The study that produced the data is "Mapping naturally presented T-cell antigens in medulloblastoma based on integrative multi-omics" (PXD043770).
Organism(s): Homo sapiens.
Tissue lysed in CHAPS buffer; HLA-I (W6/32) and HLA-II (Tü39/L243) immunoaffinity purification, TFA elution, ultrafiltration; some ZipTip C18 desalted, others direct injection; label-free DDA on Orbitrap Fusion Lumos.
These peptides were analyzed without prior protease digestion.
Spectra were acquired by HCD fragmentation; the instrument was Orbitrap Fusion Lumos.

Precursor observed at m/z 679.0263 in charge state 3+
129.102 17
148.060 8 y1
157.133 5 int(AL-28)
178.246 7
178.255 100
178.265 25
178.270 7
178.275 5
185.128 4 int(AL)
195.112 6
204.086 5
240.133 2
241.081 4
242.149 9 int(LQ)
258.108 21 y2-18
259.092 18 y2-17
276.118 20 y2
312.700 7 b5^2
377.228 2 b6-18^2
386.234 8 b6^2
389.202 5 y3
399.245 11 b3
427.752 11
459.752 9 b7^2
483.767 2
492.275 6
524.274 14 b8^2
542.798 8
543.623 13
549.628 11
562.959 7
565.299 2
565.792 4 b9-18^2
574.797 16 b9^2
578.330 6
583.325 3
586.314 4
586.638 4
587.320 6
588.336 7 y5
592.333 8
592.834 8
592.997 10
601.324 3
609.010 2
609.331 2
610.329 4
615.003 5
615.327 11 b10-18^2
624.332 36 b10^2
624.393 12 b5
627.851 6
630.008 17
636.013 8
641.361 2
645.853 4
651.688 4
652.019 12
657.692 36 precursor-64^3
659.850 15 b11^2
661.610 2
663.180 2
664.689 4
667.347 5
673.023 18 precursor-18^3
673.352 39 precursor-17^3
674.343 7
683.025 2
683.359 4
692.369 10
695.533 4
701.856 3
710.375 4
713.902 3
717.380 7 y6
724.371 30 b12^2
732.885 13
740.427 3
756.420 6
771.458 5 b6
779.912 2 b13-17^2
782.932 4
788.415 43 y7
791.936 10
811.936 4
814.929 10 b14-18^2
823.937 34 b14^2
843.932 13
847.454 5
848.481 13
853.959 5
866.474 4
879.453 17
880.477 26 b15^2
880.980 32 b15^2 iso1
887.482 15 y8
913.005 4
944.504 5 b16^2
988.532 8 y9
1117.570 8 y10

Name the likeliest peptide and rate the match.
1) RKNPKFM[+15.9949]ETVAEKALQE [99%]

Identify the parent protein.
Clusterin (CLU, P10909), residues 425 to 441.